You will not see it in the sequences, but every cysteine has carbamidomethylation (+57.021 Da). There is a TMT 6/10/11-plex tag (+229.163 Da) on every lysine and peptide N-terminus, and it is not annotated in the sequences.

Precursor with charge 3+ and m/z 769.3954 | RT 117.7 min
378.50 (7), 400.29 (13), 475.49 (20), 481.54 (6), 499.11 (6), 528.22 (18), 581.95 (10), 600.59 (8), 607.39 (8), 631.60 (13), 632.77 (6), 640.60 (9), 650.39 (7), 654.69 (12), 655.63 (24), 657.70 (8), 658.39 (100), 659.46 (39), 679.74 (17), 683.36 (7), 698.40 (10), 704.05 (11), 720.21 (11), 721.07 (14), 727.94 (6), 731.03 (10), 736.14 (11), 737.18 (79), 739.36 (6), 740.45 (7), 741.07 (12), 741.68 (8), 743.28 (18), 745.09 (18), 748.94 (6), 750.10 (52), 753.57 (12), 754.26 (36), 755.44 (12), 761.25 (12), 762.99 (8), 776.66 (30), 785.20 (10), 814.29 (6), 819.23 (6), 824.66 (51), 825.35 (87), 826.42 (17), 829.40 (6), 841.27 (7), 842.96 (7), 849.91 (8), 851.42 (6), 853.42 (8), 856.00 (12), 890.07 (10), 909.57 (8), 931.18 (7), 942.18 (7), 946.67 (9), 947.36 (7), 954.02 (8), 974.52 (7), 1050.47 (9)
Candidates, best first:
1. LESVPPPPPS(ph)PSAAAAGAPGAR | leaning, 80%
2. LESVPPPPPSPS(ph)AAAAGAPGAR | doubtful, 10%
The doubt is over which residue is modified.
From protein: Arf-GAP with GTPase, ANK repeat and PH domain-containing protein 2 (Agap2, Q3UHD9)
Precursor neutral mass: 2305.164 Da
Explained peaks, taking the likeliest candidate:
400.29  y4+
528.22  y6+
655.63  b11-H3PO4++
658.39  b4+
659.46  b4+ isotope
679.74  y15++
737.18  prec-H3PO4+++
776.66  y17++
824.66  y18++
890.07  b16++

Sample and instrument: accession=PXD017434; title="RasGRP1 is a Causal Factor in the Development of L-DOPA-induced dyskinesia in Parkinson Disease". The analysed material came from Mus musculus. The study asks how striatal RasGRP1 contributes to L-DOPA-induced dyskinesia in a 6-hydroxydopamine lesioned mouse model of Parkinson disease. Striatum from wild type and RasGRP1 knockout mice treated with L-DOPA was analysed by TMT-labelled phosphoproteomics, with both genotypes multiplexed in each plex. Sample conditions: material: striatum; treatment: L-DOPA; extract: phosphopeptide enrichment (Fe-NTA). Peptides were generated by digestion with trypsin. Data were collected with CID fragmentation on Orbitrap Fusion. Fragment m/z values are accurate only to about 0.5.